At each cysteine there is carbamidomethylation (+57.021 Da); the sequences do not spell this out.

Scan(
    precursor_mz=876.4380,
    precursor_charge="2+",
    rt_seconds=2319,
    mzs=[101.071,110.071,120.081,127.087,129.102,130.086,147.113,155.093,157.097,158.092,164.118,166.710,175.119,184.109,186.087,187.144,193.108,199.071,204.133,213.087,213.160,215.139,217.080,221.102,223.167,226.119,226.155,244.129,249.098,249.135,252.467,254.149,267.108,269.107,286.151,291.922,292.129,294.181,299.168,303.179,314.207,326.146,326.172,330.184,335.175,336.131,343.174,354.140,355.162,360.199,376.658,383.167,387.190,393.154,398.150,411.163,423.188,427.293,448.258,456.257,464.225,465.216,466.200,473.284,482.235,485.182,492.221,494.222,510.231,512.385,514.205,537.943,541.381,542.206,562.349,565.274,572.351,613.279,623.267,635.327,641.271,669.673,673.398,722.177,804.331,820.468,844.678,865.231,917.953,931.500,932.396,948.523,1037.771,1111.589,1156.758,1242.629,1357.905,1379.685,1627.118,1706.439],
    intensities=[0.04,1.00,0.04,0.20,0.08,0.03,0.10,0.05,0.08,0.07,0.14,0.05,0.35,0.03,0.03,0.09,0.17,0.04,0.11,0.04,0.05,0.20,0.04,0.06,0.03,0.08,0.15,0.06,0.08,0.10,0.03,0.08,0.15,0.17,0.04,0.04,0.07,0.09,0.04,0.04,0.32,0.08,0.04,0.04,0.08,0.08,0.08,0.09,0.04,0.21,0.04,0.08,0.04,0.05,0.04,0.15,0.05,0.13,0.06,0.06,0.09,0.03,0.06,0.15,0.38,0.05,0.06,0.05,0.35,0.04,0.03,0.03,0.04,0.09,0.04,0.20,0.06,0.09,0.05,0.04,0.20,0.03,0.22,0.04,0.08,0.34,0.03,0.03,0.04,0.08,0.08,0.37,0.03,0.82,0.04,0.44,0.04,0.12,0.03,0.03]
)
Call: VGSEHMYQFTVLGQR (prob. 99%)
Mods: none | Molecular formula: C77H118N22O23S | Calculated monoisotopic mass: 1750.8461 Da | Explained intensity: 67% | Backbone bonds with an ion: 13 of 14 | Source protein: Sushi domain-containing protein 1 (SUSD1, Q6UWL2) | Residues: 420-434 | Neutral mass: 1750.861 Da | Order not shown by the fragments: V1-G2
Fragment annotation: 101.071 = imm. Q, 110.071 = imm. H, 120.081 = imm. F, 129.102 = a2, 157.097 = b2, 158.092 = y1-NH3, 175.119 = y1, 186.087 = internal GQ, 199.071 = internal SE-H2O, 213.160 = internal VL, 217.080 = internal SE, 226.119 = b3-H2O, 244.129 = b3, 249.098 = internal EH-H2O, 267.108 = internal EH, 269.107 = internal HM, 286.151 = y2-NH3, 292.129 = internal YQ, 303.179 = y2, 314.207 = internal TVL, 336.131 = internal SEH-H2O, 343.174 = y3-NH3, 354.140 = internal SEH, 355.162 = b4-H2O, 360.199 = y3, 398.150 = internal EHM, 411.163 = internal GSEH, 456.257 = y4-NH3, 473.284 = y4, 482.235 = a5, 485.182 = internal SEHM, 492.221 = b5-H2O, 510.231 = b5, 572.351 = y5, 613.279 = a6, 641.271 = b6, 673.398 = y6, 804.331 = b7, 820.468 = y7, 931.500 = y8-NH3, 932.396 = b8, 948.523 = y8, 1111.589 = y9, 1242.629 = y10, 1379.685 = y11

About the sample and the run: Sample species: Homo sapiens. Sample conditions: clinical group: histologically normal; time: adult; material: platelets; extract: basic reversed-phase peptide fractionation; method: basic reversed-phase fractionation, LTQ Orbitrap Velos; fraction: 18. For digestion, trypsin was used. Fragmentation = HCD.